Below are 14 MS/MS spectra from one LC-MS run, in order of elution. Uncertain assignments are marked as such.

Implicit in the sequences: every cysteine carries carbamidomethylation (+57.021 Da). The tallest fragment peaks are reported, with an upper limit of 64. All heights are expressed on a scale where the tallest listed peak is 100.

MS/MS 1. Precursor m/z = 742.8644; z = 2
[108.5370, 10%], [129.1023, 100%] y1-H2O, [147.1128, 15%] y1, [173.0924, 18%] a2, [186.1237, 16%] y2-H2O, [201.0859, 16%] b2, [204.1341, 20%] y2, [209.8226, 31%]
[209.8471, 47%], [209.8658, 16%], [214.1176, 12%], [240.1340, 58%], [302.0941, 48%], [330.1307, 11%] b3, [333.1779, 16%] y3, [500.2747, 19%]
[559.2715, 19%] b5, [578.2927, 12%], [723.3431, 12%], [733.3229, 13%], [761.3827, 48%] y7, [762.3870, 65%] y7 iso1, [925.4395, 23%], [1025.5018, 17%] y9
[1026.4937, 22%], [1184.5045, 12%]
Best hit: AEEKTYPMTVEGK via the M+2 peak [firm, 99%]
Modifications: none | Calculated mass: 1481.7072 Da | Organism: Liquorilactobacillus hordei | Order not fixed by the main ion series: A1-E2, P7-V10

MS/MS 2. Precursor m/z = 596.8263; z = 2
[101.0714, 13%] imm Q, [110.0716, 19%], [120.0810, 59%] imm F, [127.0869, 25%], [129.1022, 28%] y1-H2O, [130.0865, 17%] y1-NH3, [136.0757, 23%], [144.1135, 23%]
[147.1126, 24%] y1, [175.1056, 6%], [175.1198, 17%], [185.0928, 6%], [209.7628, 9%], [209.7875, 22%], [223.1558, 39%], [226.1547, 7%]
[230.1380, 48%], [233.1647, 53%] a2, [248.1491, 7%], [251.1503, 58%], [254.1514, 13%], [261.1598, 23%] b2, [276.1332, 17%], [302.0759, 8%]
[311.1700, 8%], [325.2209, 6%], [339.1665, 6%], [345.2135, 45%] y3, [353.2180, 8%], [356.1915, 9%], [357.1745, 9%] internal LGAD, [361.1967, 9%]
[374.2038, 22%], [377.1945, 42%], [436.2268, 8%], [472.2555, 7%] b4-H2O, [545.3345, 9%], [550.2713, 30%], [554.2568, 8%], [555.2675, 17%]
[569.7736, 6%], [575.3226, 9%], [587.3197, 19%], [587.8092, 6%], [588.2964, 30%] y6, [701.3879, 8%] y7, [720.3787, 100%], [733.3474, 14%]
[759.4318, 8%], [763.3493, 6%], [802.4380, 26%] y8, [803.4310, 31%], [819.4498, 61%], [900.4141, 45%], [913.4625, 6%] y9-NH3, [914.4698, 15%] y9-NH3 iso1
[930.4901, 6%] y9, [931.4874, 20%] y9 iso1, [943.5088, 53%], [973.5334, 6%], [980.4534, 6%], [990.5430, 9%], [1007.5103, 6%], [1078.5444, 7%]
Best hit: IFQTLGADPTK via the M+2 peak [tentative, 50%]; IFQTIGADPTK via the M+2 peak [tentative, 50%]
Mass alone cannot separate the I and L versions.

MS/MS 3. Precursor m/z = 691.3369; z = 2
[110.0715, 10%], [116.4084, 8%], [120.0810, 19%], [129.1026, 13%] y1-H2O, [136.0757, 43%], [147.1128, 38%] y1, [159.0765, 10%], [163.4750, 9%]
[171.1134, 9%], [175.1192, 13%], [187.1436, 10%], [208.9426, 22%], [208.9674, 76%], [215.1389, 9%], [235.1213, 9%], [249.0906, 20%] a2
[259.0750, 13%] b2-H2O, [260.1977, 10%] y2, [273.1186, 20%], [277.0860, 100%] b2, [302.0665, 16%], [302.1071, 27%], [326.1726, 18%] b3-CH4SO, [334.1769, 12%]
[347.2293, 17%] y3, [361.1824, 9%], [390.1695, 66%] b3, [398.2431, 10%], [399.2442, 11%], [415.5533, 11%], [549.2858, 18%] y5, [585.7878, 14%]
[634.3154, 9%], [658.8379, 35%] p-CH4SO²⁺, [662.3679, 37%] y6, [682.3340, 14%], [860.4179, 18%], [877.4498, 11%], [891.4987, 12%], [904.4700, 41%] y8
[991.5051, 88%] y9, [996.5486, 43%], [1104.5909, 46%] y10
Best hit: M[+15.9949]ELSNQLSDSLK via the M+1 peak [firm, 99%]
Modifications: oxidation on M1 | Calculated mass: 1379.6602 Da | Organism: Liquorilactobacillus hordei | Order not fixed by the main ion series: M1-E2, N5-Q6, S8-D9

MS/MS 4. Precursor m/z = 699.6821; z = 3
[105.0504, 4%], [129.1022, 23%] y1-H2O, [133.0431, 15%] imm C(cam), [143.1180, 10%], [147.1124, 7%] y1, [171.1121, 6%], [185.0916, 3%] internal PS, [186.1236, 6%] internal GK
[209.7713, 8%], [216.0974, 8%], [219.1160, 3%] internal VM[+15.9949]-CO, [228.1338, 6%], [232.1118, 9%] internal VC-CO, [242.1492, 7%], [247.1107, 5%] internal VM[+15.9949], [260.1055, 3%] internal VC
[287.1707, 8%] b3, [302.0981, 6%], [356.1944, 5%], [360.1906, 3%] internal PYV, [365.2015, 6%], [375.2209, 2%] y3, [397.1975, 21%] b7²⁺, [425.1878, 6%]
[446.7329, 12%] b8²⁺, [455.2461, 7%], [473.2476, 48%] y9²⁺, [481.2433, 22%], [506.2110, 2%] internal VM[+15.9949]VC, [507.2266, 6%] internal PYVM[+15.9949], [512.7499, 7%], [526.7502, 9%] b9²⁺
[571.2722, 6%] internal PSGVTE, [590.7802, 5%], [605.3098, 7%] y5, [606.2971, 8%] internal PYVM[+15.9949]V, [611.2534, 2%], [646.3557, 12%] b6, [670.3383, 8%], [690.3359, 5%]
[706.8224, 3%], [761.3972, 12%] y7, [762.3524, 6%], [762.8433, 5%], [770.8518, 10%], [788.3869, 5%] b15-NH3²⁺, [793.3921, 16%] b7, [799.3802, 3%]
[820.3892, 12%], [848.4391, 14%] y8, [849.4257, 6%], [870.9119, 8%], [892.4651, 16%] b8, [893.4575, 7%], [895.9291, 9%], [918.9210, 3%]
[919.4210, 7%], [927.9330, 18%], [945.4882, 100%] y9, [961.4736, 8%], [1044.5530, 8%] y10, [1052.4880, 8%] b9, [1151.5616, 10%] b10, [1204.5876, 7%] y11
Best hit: TGKPYVM[+15.9949]VCVPSGVTEVEK via the M+1 peak [firm, 99%]
Modifications: oxidation on M7 | Calculated mass: 2095.0330 Da | Organism: Liquorilactobacillus hordei | Order not fixed by the main ion series: T1-K3, P4-V6, G13-V14, T15-E16, V17-E18

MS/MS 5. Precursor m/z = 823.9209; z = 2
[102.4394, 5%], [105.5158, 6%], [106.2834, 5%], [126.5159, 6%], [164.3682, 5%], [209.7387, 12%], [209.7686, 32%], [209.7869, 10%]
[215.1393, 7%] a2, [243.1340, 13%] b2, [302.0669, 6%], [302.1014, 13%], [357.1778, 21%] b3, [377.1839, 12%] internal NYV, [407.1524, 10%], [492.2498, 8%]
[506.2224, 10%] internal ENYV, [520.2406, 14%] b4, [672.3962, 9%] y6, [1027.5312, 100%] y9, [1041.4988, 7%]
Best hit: IENYVPEEPIESVK via the M+1 peak [good, 90%]
Modifications: none | Calculated mass: 1644.8247 Da | Organism: Liquorilactobacillus hordei | Order not fixed by the main ion series: I1-E2, P6-E8, P9-K14

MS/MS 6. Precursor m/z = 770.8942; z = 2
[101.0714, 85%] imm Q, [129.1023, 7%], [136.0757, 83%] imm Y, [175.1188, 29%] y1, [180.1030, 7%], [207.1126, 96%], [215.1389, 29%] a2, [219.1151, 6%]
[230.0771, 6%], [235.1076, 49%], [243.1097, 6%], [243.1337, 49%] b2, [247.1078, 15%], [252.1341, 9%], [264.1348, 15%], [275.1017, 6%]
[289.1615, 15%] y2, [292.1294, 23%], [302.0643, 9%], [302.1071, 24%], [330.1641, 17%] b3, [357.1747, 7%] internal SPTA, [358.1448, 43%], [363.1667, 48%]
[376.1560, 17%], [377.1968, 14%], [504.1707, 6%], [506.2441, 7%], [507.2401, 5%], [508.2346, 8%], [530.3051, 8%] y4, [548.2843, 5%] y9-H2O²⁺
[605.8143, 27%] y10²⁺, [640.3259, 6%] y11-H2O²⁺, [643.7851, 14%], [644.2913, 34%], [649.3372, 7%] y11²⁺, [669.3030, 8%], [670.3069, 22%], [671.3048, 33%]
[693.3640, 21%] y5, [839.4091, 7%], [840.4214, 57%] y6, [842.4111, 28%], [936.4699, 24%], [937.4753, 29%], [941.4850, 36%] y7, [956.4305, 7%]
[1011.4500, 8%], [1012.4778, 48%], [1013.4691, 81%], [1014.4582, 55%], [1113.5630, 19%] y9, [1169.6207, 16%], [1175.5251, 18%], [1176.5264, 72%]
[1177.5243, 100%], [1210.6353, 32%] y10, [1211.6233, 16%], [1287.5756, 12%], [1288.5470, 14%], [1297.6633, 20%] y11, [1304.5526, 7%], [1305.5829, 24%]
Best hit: IESPTATFYQINR via the M+1 peak [firm, 99%]
Modifications: none | Calculated mass: 1538.7729 Da | Organism: Liquorilactobacillus hordei | Order not fixed by the main ion series: I1-E2, T5-A6, Q10-I11

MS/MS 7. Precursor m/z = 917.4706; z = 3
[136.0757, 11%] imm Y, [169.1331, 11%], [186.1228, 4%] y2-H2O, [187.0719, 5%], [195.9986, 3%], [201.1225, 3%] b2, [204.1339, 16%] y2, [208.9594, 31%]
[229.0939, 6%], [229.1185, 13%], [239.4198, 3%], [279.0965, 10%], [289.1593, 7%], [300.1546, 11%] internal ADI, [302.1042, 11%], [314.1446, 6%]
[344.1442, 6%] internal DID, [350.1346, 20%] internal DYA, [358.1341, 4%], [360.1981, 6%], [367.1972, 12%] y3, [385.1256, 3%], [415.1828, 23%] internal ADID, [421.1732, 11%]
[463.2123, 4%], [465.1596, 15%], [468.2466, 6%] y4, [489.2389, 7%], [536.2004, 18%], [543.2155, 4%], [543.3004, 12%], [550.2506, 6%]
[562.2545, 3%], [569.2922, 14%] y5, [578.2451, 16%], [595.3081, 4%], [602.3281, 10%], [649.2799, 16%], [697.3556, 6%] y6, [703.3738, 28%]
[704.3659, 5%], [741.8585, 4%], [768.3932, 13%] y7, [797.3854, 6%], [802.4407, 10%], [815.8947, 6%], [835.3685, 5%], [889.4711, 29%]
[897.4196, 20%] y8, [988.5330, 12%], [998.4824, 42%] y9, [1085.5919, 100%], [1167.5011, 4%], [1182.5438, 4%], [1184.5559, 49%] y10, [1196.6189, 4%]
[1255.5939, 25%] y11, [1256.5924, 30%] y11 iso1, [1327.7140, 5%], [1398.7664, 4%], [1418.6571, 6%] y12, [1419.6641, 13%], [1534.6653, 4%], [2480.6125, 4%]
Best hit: TVPLHTLRADIDYAWTEAQTTYGK [good, 90%]
Modifications: none | Calculated mass: 2749.3711 Da | Organism: Liquorilactobacillus hordei | Order not fixed by the main ion series: T1-V2, P3-D12, G23-K24

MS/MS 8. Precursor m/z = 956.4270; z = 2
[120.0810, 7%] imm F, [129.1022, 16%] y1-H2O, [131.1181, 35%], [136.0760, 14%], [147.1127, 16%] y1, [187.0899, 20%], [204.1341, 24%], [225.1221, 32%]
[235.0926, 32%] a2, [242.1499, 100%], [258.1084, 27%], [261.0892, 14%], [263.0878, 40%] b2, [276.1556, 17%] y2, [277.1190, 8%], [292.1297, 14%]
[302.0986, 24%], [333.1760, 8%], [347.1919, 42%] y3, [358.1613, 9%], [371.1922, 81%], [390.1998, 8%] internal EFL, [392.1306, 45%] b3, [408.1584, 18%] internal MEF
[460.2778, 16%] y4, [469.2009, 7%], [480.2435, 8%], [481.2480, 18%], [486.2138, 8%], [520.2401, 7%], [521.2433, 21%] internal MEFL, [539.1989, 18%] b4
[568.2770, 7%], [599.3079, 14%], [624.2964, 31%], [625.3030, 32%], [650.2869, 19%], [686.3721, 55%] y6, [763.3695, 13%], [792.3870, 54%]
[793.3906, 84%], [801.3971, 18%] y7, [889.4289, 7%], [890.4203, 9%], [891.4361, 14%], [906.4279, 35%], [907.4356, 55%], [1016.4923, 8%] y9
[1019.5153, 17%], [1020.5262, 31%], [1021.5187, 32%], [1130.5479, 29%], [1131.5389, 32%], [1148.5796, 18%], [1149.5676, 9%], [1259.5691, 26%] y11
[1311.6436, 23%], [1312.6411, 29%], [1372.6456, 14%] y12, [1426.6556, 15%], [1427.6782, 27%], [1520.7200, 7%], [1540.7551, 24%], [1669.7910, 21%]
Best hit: MMEFLENSQDPEIAEK via the M+1 peak [firm, 99%]
Modifications: none | Calculated mass: 1909.8438 Da | Organism: Liquorilactobacillus hordei | Order not fixed by the main ion series: E6-N7, S8-Q9, P11-E12

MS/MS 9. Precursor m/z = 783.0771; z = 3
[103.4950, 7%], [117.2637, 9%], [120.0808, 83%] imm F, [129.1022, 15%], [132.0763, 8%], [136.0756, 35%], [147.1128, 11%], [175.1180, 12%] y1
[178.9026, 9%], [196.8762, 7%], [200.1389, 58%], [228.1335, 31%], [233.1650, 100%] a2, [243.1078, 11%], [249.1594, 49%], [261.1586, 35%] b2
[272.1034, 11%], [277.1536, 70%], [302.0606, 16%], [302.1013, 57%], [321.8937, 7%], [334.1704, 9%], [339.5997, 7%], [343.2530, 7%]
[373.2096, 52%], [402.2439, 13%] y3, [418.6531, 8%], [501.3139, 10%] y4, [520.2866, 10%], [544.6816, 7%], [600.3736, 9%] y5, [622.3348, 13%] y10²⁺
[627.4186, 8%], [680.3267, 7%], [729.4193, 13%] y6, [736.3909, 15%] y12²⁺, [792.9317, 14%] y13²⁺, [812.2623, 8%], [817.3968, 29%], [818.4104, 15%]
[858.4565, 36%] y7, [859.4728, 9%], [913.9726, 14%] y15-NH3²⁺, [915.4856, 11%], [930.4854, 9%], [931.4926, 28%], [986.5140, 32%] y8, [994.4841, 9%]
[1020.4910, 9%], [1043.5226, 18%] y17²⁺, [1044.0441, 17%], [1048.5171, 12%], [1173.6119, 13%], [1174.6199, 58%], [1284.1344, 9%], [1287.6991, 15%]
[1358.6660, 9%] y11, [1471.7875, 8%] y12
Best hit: FLNQQMILDEKQEEVVLNR via the M+1 peak [firm, 99%]
Modifications: none | Calculated mass: 2345.2049 Da | Organism: Liquorilactobacillus hordei | Order not fixed by the main ion series: F1-L2, N3-M6, E10-K11, L17-N18

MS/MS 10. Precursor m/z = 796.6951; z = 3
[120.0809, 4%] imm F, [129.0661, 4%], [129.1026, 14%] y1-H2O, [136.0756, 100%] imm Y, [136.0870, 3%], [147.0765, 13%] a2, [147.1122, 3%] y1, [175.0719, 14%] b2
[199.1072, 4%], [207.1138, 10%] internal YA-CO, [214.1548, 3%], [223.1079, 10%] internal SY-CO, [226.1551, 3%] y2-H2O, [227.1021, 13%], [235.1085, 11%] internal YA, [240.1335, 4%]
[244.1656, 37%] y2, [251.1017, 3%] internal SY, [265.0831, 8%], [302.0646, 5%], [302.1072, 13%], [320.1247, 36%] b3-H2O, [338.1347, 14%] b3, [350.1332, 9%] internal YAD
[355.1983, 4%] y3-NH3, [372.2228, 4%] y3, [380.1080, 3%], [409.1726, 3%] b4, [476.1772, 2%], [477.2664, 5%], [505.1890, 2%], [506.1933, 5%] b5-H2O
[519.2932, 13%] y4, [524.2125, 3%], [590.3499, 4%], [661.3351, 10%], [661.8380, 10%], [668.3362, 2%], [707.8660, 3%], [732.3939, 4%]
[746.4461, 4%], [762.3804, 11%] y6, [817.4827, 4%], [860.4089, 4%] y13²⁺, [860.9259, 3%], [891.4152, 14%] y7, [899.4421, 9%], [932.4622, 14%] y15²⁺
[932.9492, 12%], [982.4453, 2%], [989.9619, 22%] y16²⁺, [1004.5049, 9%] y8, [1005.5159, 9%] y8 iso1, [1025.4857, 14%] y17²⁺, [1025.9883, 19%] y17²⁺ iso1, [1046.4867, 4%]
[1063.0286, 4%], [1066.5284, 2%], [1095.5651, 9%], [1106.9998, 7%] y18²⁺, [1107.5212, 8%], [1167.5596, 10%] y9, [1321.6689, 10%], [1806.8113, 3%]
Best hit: SSYADGSYFNKYLEQDFQPK via the M+1 peak [good, 85%]; another sequence or form [speculative, 15%]
Modifications: none | Calculated mass: 2386.0754 Da | Organism: Liquorilactobacillus hordei | Order not fixed by the main ion series: G6-S7, Y8-K11, Q15-D16

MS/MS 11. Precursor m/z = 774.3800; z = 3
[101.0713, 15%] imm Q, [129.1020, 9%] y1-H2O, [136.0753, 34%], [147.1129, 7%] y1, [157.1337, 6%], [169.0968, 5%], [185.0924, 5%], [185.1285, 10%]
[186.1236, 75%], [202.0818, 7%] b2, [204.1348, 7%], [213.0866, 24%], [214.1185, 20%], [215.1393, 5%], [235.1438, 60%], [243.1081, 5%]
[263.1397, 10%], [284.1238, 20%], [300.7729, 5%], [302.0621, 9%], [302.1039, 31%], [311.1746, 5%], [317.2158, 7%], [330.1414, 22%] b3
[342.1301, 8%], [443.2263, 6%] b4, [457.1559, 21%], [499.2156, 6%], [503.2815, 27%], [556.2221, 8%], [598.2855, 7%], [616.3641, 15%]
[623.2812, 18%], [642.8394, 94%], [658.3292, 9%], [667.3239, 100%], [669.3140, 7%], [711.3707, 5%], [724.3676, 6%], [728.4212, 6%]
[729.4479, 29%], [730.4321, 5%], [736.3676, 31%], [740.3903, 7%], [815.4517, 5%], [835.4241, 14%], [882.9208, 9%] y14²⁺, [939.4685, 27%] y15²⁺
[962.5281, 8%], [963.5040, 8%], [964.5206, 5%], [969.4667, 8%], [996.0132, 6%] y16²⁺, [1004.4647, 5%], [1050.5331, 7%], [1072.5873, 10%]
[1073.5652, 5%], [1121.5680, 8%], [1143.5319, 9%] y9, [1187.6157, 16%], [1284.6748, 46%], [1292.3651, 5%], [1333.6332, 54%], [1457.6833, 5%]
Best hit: SNQILAVQWHPENLWQNDK via the M+1 peak [tentative, 55%]; another sequence or form [tentative, 45%]

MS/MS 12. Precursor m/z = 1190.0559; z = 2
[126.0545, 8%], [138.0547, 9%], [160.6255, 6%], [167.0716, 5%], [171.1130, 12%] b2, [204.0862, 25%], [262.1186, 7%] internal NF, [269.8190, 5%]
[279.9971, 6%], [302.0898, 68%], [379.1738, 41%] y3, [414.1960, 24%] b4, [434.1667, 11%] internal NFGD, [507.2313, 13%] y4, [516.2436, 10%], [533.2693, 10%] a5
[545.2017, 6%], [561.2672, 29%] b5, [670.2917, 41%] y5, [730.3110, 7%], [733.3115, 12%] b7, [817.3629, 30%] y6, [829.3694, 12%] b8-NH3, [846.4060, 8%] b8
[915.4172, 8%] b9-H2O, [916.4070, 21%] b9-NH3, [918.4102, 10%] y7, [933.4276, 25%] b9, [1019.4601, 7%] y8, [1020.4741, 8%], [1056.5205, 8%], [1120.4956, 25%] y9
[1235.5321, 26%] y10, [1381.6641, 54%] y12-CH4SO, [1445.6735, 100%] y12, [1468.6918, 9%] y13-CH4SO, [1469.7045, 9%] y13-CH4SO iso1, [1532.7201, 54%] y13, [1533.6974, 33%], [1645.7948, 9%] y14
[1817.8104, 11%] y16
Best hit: AVENFGDLSPLDTTTFYQGM[+15.9949]R via the M+1 peak [firm, 99%]
Modifications: oxidation on M20 | Calculated mass: 2377.0896 Da | Organism: Liquorilactobacillus hordei | Order not fixed by the main ion series: A1-V2, E3-N4, G6-D7, P10-L11, G19-R21

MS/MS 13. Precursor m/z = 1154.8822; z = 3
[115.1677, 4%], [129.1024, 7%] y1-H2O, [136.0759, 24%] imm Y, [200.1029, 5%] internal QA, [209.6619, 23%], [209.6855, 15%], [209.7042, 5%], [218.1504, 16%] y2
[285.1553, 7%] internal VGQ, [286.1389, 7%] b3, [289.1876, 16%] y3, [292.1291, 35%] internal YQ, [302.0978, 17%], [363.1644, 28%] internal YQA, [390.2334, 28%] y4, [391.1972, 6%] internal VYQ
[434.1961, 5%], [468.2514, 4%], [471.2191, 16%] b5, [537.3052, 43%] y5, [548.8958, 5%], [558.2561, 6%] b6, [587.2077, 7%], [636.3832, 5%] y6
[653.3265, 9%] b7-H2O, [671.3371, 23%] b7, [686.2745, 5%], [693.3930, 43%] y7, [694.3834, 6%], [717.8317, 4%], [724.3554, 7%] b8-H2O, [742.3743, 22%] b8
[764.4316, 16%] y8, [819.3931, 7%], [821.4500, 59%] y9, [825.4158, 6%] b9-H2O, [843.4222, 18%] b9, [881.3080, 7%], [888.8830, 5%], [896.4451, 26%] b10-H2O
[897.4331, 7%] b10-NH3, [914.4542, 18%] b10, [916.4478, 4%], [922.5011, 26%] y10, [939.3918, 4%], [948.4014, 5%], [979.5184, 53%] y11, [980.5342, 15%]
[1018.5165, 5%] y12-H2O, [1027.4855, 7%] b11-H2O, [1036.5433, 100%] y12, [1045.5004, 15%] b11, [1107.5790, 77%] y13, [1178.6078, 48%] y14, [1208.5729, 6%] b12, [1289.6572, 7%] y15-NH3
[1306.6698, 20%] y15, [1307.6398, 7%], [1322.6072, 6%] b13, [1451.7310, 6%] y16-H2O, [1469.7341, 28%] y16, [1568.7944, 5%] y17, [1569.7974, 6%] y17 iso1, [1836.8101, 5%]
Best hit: ADVGQSLATAMYNNNEDVVYQAAGGTGAGVFTAAK via the M+1 peak [good, 95%]
Modifications: none | Calculated mass: 3460.6205 Da | Organism: Liquorilactobacillus hordei | Order not fixed by the main ion series: A1-V3, G4-Q5, N14-V18, A34-K35

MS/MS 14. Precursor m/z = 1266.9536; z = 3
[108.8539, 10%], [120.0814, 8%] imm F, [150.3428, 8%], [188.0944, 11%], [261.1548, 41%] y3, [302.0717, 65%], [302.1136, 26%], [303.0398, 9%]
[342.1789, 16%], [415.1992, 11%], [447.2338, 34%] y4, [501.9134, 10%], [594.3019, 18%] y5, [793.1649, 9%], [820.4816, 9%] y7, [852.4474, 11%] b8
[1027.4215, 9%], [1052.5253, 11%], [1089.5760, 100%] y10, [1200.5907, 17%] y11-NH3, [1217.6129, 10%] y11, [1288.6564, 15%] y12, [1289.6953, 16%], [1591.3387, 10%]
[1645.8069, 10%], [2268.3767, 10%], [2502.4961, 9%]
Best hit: FGVSLPHNTVSQEGYVTYESVSQAQPGDLLFWGGK via the M+1 peak [tentative, 55%]; another sequence or form [tentative, 45%]

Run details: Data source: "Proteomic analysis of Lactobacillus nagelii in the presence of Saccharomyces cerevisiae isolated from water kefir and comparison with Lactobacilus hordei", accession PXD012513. The sample: organism: Liquorilactobacillus hordei; strain: TMW 1.1822; material: whole culture cells; treatment: none (single culture); time: 10 hour; medium: water kefir medium. The proteins had been digested by trypsin. The instrument was Q Exactive HF, and the fragmentation method was HCD.